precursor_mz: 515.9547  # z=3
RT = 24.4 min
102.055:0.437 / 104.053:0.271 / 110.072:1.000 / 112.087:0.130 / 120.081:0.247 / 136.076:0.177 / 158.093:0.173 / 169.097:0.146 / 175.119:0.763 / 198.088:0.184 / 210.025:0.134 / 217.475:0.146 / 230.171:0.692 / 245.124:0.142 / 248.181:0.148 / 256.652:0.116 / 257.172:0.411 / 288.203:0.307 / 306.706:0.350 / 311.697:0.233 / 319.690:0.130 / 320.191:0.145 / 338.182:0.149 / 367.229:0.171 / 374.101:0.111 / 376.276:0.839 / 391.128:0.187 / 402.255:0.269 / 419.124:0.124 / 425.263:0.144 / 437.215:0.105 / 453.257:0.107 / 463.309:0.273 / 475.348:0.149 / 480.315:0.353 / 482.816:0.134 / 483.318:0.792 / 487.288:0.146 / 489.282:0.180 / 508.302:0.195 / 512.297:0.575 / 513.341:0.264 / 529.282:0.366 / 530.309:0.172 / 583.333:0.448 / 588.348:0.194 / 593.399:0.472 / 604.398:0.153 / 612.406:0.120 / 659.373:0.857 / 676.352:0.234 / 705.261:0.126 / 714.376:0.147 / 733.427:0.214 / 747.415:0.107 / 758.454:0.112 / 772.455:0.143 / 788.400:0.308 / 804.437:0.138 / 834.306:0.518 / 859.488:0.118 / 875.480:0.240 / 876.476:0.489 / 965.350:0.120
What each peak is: 175.119 -> y1 +R | 489.282 -> y4 +NVT | 588.348 -> y5 +V | 758.454 -> y7 +VA | 402.255 -> b2 +[TMT6plex]-AT | 530.309 -> b3 +Q | 788.400 -> b5 +EE | 158.093 -> y1-NH3 | 102.055 -> imm. E | 112.087 -> imm. R-NH3 | 230.171 -> intact tag
Putative peptide: [TMT6plex]-ATQEEVAVNVTR (secure)
Chemical formula: C62[13C]4H113N18[15N]O23 | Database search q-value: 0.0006 | Source protein: Dedicator of cytokinesis 9 (Dock9, F1LSM8) | Residues whose order the peaks leave open: A1-T2, V6-A7, N9-T11

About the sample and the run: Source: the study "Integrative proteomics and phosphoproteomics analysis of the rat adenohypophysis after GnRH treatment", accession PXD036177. The analysed material came from Rattus norvegicus. Sample conditions: material: adenohypophysis; multiplexed conditions: negative control and GnRH (gonadorelin) treated. The proteins had been digested by trypsin. Spectra were recorded on Q Exactive HF using HCD fragmentation.